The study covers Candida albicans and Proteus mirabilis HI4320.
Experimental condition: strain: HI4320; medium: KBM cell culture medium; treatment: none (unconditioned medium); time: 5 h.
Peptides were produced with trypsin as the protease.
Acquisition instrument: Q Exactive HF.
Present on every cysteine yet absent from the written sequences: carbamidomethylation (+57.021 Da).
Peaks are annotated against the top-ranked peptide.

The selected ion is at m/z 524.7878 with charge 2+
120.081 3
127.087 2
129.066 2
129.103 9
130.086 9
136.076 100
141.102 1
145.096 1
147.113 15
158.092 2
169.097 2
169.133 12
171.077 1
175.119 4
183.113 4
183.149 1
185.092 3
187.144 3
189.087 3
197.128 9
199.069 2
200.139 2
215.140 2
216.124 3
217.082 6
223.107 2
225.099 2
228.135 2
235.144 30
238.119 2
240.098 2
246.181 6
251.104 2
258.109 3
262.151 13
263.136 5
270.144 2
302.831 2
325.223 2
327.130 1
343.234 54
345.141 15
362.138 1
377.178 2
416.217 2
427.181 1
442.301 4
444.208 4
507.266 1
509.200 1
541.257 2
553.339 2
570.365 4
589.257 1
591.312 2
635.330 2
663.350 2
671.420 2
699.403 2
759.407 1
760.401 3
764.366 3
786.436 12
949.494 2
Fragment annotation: 147.11: y1 | 246.18: y2 | 343.23: y3 | 442.30: y4 | 570.37: y5 | 699.40: y6 | 786.44: y7 | 949.49: y8 | 263.14: b2 | 129.10: y1-H2O | 130.09: y1-NH3 | 325.22: y3-H2O | 553.34: y5-NH3 | 589.26: b5-H2O | 235.14: a2 | 169.13: internal VP-CO | 189.09: internal SE-CO | 197.13: internal VP | 199.07: internal SE-H2O | 200.14: internal QV-CO | 217.08: internal SE | 223.11: internal YS-CO | 228.14: internal QV | 240.10: internal EQ-H2O | 251.10: internal YS | 258.11: internal EQ | 327.13: internal SEQ-H2O | 345.14: internal SEQ | 444.21: internal SEQV | 136.08: imm Y
Top candidate: VYSEQVPVK, 99%
Mods: none | Molecular formula: C48H77N11O15 | Precursor error: +0.9 ppm | Cleavages seen: 8 of 8 | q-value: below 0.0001 | Species: Proteus mirabilis | Neutral mass: 1047.561 Da